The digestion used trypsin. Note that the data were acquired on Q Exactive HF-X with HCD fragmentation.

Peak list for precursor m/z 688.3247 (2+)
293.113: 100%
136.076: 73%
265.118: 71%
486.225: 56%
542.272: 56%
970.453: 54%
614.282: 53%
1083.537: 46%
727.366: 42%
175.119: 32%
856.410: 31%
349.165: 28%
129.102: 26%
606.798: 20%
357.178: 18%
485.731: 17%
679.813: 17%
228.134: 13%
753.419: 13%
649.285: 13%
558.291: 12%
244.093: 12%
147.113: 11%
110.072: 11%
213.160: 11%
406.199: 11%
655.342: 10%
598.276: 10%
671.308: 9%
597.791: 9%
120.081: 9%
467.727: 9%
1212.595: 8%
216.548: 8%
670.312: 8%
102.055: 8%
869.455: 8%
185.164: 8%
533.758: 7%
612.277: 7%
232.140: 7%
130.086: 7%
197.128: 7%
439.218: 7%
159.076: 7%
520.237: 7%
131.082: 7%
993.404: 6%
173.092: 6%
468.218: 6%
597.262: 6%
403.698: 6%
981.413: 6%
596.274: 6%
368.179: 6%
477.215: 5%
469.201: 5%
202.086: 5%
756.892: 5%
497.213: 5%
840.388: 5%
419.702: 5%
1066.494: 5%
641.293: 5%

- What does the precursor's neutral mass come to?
  The value is 1374.635 Da, the product of (m/z − 1.00728) and 2.

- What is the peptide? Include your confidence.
  YELNEIQHC[Propionamide]R
Confidence: probable, 90%

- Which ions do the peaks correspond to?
  175.119 y1+, 349.165 y2+, 486.225 y3+, 614.282 y4+, 727.366 y5+, 856.410 y6+, 970.453 y7+, 485.731 y7++, 1083.537 y8+, 542.272 y8++, 606.798 y9++, 293.113 b2+, 406.199 b3+, 520.237 b4+, 649.285 b5+, 468.218 y3-H2O+, 469.201 y3-NH3+, 596.274 y4-H2O+, 597.262 y4-NH3+, 419.702 y6-H2O++, 477.215 y7-NH3++, 533.758 y8-NH3++, 597.791 y9-H2O++, 598.276 y9-NH3++, 265.118 a2+, 679.813 precursor-NH3++, 228.134 internal LN, 244.093 internal NE, 357.178 internal ELN, 102.055 immonium E, 110.072 immonium H, 136.076 immonium Y

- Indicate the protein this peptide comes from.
  Light harvesting complex protein (LHCP49, D7G3A4), residues 202 to 211.